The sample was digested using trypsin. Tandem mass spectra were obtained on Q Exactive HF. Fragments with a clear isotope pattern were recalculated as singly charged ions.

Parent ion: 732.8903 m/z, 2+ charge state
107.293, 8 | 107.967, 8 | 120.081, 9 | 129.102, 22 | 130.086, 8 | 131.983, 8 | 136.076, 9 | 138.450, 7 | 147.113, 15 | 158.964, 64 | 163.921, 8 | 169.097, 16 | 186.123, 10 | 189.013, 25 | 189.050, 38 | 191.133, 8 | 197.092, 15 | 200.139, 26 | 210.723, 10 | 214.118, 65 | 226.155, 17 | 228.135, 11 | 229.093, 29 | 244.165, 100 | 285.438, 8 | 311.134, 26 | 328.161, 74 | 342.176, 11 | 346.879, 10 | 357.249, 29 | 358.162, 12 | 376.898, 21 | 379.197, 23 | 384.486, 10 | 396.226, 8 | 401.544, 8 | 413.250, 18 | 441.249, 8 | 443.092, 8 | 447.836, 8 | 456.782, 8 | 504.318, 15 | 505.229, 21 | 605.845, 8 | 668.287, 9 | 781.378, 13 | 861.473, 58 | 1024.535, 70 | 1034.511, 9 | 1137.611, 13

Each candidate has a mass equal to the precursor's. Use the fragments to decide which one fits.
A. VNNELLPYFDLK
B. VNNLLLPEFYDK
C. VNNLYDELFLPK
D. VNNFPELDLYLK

C
b and y ions matched to peaks: 4 for A, 6 for B, 10 for C and 4 for D.

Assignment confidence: confident
Peak labels:
* 120.081 = immonium F
* 129.102 = y1-H2O
* 130.086 = y1-NH3
* 136.076 = immonium Y
* 147.113 = y1
* 186.123 = a2
* 197.092 = b2-NH3
* 200.139 = int(NL-CO)
* 214.118 = b2
* 226.155 = y2-H2O
* 228.135 = int(NL)
* 229.093 = int(NN)
* 244.165 = y2
* 311.134 = b3-NH3
* 328.161 = b3
* 342.176 = int(NNL)
* 357.249 = y3
* 358.162 = int(DEL)
* 413.250 = a4
* 441.249 = b4
* 504.318 = y4
* 505.229 = int(DELF)
* 861.473 = y7
* 1024.535 = y8
* 1137.611 = y9